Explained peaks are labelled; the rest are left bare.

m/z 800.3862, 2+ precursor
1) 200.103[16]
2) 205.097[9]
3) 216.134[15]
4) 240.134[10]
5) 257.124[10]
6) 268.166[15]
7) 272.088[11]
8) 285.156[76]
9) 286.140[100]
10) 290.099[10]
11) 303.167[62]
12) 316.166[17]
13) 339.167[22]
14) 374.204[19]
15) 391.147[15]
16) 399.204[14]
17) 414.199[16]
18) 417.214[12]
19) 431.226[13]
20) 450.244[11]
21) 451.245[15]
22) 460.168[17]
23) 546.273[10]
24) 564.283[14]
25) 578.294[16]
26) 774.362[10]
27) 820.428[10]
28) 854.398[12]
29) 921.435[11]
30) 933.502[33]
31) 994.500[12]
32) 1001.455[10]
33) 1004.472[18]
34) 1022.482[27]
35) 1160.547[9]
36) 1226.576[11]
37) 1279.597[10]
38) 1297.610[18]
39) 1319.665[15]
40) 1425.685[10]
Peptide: unidentified
Observed mass: 1598.758 Da

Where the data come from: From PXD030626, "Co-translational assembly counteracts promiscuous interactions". Sample from Saccharomyces cerevisiae. Digest: trypsin. Note that the instrument was Orbitrap Fusion Lumos. Note that fragments of known charge are reported as if singly charged.